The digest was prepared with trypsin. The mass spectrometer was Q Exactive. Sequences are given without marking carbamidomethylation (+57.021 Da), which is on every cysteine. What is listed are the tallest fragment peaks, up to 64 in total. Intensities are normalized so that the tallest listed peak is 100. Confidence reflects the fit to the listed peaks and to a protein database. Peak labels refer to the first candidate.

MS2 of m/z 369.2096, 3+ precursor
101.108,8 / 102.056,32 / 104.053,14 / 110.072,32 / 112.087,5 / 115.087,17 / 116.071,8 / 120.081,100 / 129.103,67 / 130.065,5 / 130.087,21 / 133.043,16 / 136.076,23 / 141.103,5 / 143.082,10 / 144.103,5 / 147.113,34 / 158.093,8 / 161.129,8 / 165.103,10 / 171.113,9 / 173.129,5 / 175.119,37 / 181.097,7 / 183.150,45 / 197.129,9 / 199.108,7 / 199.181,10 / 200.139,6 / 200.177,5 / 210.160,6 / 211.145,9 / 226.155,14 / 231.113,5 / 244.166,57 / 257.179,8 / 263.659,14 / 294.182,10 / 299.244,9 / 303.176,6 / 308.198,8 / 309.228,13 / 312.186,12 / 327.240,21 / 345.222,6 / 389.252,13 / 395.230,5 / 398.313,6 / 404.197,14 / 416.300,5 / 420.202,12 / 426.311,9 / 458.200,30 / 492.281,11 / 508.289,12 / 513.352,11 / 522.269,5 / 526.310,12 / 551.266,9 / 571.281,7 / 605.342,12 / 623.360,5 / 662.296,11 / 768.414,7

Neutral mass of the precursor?
Computed: 1104.607 Da. Method: (m/z − 1.00728) × 3.

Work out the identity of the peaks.
147.113 [y1 +K], 244.166 [y2 +P], 404.197 [y3 +C], 551.266 [y4 +F], 327.240 [b3 +KVV], 426.311 [b4 +V], 129.103 [y1-H2O], 130.087 [y1-NH3], 226.155 [y2-H2O], 662.296 [y5-H2O], 210.160 [b2-H2O], 211.145 [b2-NH3], 309.228 [b3-H2O], 101.108 [a1], 200.177 [a2], 299.244 [a3], 398.313 [a4], 102.056 [Imm-E], 120.081 [Imm-F], 133.043 [Imm-C(cam)]

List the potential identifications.
KVVVEFCPK
Certainty: probable, 90%

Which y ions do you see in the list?
y1, y2, y3 and y4.

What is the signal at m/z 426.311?
The peak at m/z 426.311 is assigned to b4, which represents the first 4 residues (KVVV), charge 1+.

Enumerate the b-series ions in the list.
b3 and b4.